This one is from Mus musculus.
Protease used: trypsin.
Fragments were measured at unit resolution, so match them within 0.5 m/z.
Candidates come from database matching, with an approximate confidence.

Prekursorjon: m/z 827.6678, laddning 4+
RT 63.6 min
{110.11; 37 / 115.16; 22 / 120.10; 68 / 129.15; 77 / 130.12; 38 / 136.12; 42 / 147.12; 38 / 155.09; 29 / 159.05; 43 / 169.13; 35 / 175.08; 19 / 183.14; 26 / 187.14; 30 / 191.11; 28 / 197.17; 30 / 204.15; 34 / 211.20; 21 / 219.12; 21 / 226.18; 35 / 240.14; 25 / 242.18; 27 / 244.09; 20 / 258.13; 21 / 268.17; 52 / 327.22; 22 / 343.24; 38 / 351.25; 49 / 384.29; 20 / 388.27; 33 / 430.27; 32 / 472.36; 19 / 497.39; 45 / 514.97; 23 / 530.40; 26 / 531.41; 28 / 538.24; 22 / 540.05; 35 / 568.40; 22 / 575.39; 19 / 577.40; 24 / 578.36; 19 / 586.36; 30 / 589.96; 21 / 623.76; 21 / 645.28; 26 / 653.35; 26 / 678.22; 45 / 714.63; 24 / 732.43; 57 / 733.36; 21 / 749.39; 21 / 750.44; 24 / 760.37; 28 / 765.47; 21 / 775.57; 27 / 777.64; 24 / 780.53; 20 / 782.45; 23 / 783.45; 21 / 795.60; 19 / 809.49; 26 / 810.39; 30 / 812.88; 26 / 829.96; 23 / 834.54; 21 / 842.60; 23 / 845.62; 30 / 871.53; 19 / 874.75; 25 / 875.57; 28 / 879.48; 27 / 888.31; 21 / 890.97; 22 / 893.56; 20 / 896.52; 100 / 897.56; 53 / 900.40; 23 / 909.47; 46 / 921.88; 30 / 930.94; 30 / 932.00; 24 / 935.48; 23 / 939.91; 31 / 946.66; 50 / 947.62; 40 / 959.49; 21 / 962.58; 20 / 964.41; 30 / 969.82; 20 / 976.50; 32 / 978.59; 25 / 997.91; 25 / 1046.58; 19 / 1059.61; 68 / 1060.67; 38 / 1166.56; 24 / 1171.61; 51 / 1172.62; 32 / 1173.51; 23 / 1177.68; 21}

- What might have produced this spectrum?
    AFPSHLENPLASVQPGLMSC[+57.0215]PQTLSNTSPVK (confidence 0.99)

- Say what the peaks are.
  y1 147.12; y3 343.24; y4 430.27; y5 531.41; y6 645.28; y7 732.43; y8 845.62; y9 946.66; y11 1171.61; y11++ 586.36; y14++ 775.57; b2 219.12; b6 653.35; b6++ 327.22; b7 782.45; b8 896.52; b9++ 497.39; b11 1177.68; y1-H2O 129.15; b9-NH3 976.50; a2 191.11; H immonium 110.11; F immonium 120.10; y7 M+1 733.36; b8 M+1 897.56; y11 M+1 1172.62

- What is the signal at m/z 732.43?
  At m/z 732.43: y7, corresponding to the last 7 residues (SNTSPVK), charge 1+.

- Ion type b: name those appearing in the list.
  b2, b6, b7, b8, b9 and b11.

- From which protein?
  Nascent polypeptide-associated complex subunit alpha, muscle-specific form (Naca, P70670), residues 205 to 235.